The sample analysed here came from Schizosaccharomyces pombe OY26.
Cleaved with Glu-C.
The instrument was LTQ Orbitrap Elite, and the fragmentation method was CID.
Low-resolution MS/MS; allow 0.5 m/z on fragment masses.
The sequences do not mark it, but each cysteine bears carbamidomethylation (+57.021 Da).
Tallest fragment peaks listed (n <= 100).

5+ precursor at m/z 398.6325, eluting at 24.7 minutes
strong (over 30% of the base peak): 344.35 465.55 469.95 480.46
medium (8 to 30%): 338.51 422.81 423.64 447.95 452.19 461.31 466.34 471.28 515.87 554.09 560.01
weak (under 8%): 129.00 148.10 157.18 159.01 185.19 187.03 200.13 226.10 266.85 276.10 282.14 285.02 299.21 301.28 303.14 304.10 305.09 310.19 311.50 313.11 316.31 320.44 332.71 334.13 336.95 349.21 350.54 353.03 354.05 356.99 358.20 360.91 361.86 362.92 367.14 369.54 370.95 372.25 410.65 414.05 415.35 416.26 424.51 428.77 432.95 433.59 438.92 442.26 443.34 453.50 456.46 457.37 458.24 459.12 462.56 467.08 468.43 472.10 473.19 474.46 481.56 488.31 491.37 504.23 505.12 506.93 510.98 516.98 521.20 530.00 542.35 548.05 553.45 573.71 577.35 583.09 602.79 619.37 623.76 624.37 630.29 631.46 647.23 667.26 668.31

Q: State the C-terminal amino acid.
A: Glutamate (E)

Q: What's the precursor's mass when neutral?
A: Mass (neutral) 1988.126 Da, computed as (m/z − 1.00728) × 5.

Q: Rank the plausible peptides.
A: IAKQSSKTDVSPKKSKKE
P(correct): 0.99

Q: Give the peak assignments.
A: b9++ at 480.46, y9+++ at 344.35, b8++ or y7++ at 422.81, y15+++ at 560.01, y9++ at 515.87, b9-H2O++ at 471.28, y5 at 619.37, y4 at 491.37, y2 at 276.10

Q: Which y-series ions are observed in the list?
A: y2, y4, y5, y9 and y15.

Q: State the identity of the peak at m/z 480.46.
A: Peak m/z 480.46 -> b9++: the first 9 residues (IAKQSSKTD), charge 2+.

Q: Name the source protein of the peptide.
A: Protein gar2 (gar2, P41891), residues 40 to 57.